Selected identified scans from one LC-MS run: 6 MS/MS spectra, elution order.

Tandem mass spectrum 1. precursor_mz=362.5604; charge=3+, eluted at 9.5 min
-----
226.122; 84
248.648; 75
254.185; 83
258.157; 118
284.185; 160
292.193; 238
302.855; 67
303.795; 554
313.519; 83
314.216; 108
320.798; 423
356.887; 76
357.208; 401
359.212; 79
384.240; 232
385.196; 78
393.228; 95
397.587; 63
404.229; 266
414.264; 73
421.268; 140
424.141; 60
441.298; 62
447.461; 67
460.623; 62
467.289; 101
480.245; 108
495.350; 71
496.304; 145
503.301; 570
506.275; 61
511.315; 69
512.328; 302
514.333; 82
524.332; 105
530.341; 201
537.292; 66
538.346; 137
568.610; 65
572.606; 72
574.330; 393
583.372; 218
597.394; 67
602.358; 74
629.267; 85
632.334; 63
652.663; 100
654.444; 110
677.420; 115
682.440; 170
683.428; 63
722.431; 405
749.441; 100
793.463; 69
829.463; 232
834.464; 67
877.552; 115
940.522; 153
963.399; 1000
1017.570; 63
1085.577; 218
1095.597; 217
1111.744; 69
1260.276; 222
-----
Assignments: y3 = 404.229 | y4 = 503.301 | y5 = 574.330 | b3 = 384.240 | b4 = 512.328 | b5 = 583.372 | b5++ = 292.193 | b6 = 682.440 | a6 = 654.444 | precursor-NH3+++ = 356.887
Proposed sequence: RLNKAVWAK (confidence 0.98)
Chemical formula: C50H84N16O11; Precursor mass error: +8.1 ppm; Backbone bonds with an ion: 4 of 8; Protein: Large ribosomal subunit protein eL31 (RPL31, P62899); Order not shown by the fragments: R1-N3, W7-K9

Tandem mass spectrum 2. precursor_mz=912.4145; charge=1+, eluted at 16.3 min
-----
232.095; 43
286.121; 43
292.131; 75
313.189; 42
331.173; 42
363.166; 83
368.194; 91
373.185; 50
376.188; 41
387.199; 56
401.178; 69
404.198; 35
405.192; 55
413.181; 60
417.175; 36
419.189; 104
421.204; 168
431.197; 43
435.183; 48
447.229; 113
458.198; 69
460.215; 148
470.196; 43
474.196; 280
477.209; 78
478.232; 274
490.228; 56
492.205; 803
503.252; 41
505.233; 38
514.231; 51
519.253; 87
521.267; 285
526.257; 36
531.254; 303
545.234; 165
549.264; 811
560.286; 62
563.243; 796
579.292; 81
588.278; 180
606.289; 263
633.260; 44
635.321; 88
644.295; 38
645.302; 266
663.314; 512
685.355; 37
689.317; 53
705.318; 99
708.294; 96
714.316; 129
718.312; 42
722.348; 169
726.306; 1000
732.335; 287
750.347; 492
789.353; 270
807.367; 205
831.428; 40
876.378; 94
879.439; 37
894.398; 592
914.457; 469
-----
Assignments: y6 = 435.183 | y7 = 492.205 | y8 = 563.243 | y9 = 726.306 | b4 = 421.204 | b5 = 478.232 | b6 = 549.264 | b7 = 606.289 | b8 = 663.314 | b9 = 750.347 | b10 = 807.367 | y3-H2O = 232.095 | y6-H2O = 417.175 | y7-H2O = 474.196 | y8-H2O = 545.234 | y9-H2O = 708.294 | b5-H2O = 460.215 | b6-H2O = 531.254 | b7-H2O = 588.278 | b8-H2O = 645.302 | b9-H2O = 732.335 | b10-H2O = 789.353 | a6 = 521.267 | a8 = 635.321 | a9 = 722.348 | precursor-H2O = 894.398 | int YAG = 292.131 | int YAGA = 363.166
Proposed sequence: SVYAGAGGSGS (confidence 0.99)
Chemical formula: C37H57N11O16; Precursor mass error: +9.6 ppm; Backbone bonds with an ion: 9 of 10; Protein: Keratin, type I cytoskeletal 18 (KRT18, P05783); Order not shown by the fragments: S1-V2

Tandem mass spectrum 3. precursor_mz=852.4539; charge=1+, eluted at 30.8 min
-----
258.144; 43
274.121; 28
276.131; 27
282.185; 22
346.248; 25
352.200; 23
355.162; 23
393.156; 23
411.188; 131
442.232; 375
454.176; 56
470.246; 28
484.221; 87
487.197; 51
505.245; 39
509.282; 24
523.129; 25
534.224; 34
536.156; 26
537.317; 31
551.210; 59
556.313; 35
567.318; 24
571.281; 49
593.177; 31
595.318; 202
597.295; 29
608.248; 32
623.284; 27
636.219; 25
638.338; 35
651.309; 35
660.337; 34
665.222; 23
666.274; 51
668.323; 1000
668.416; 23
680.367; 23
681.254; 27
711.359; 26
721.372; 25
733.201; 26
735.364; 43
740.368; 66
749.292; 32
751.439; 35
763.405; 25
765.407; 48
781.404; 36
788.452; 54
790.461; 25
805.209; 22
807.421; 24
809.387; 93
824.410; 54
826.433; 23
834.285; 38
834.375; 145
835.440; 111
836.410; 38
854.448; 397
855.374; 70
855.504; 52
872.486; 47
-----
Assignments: y3 = 258.144 | y5 = 442.232 | y6 = 571.281 | y7 = 668.323 | y8 = 781.404 | b3 = 282.185 | b6 = 595.318 | b8 = 763.405 | a6 = 567.318 | precursor-NH3 = 835.440 | int PEPS = 411.188
Proposed sequence: ALPEPSPAA (confidence 0.99)
Chemical formula: C38H61N9O13; Precursor mass error: +9.1 ppm; Backbone bonds with an ion: 6 of 8; Protein: Plectin (PLEC, Q15149); Order not shown by the fragments: P5-S6, P7-A8

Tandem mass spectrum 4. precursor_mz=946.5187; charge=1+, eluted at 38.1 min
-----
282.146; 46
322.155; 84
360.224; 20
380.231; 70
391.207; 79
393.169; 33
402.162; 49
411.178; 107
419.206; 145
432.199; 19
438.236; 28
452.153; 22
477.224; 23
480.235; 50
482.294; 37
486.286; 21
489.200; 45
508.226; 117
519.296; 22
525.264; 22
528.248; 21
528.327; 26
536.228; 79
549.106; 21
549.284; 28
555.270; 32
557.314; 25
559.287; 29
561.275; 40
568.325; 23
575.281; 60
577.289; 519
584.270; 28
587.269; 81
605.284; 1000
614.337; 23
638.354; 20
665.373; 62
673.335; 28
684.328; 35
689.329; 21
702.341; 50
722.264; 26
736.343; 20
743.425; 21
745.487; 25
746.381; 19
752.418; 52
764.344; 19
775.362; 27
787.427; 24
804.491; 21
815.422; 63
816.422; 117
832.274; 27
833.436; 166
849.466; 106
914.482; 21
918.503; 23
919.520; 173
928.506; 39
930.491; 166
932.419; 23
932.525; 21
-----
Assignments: y4 = 528.327 | y5 = 665.373 | y6 = 752.418 | y7 = 849.466 | b3 = 282.146 | b4 = 419.206 | b5 = 605.284 | b6 = 702.341 | b7 = 815.422 | b5-H2O = 587.269 | b6-H2O = 684.328 | a4 = 391.207 | a5 = 577.289 | a7 = 787.427 | precursor-H2O = 928.506 | int PSH = 322.155 | int SHW-H2O = 393.169 | int SHW = 411.178 | int PSHW = 508.226
Proposed sequence: PPSHWPLI (confidence 0.99)
Chemical formula: C47H67N11O10; Precursor mass error: +4.4 ppm; Backbone bonds with an ion: 7 of 7; Protein: Catenin beta-1 (CTNNB1, P35222); Order not shown by the fragments: none

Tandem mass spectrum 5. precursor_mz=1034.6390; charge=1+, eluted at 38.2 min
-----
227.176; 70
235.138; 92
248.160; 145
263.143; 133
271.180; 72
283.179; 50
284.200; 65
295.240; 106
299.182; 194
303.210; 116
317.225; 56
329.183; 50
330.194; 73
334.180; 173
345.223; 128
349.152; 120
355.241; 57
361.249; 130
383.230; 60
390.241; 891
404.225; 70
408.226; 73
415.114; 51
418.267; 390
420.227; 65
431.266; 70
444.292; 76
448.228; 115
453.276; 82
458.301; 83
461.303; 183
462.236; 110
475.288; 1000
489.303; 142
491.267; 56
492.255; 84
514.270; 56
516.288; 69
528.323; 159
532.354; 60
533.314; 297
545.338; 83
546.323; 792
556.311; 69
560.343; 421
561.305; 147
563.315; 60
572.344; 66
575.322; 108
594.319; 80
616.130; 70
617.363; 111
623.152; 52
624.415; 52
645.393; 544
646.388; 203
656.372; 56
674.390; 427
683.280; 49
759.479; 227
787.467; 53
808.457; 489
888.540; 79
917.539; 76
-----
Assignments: y2 = 248.160 | y3 = 361.249 | y4 = 418.267 | y5 = 475.288 | y6 = 546.323 | y7 = 645.393 | y8 = 808.457 | b2 = 227.176 | b3 = 390.241 | b4 = 489.303 | b5 = 560.343 | b6 = 617.363 | b7 = 674.390 | b8 = 787.467 | y6-H2O = 528.323 | b7-H2O = 656.372 | a5 = 532.354 | a7 = 646.388 | a8 = 759.479 | int YV = 263.143 | int GGLT = 329.183 | int YVA = 334.180
Proposed sequence: LIYVAGGLTK (confidence 0.99)
Chemical formula: C49H83N11O13; Precursor mass error: +14.1 ppm; Backbone bonds with an ion: 7 of 9; Protein: Kelch-like protein 24 (KLHL24, Q6TFL4); Order not shown by the fragments: T9-K10

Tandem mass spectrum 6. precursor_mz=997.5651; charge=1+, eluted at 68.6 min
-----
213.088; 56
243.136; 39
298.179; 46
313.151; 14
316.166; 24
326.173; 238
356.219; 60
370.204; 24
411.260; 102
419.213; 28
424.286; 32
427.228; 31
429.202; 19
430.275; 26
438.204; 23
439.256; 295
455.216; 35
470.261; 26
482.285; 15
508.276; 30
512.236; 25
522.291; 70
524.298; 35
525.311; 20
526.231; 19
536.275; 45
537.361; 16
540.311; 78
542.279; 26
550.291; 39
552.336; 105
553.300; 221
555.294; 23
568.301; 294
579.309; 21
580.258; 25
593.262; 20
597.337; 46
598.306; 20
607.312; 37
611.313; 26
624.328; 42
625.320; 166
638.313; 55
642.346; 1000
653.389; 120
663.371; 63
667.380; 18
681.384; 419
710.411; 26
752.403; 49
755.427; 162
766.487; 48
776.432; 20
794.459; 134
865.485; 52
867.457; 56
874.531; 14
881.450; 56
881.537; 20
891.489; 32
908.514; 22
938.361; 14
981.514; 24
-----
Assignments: y4 = 430.275 | y6 = 642.346 | y7 = 755.427 | b2 = 243.136 | b3 = 356.219 | b5 = 568.301 | b6 = 681.384 | b7 = 794.459 | b8 = 908.514 | y6-H2O = 624.328 | y6-NH3 = 625.320 | y8-NH3 = 867.457 | b5-H2O = 550.291 | b6-H2O = 663.371 | b8-NH3 = 891.489 | a5 = 540.311 | a6 = 653.389 | int PD = 213.088 | int IPD = 326.173 | int IPDI = 439.256 | int EIPD = 455.216 | int PDILN = 553.300
Proposed sequence: LEIPDILNA (confidence 0.99)
Chemical formula: C45H76N10O15; Precursor mass error: +8.7 ppm; Backbone bonds with an ion: 6 of 8; Protein: Translation machinery-associated protein 16 (TMA16, Q96EY4); Order not shown by the fragments: L1-E2, P4-D5

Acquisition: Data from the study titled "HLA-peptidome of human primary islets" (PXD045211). Source species: Homo sapiens. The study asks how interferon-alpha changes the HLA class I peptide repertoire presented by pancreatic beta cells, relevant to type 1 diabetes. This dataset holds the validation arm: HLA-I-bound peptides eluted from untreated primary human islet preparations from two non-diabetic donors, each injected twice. Sample conditions: material: pancreatic islets; clinical group: non-diabetic donor; treatment: none (untreated); extract: HLA class I-bound peptides (W6/32 immunoprecipitation). The spectra come from peptides that were not subjected to protease digestion. Recorded on timsTOF SCP.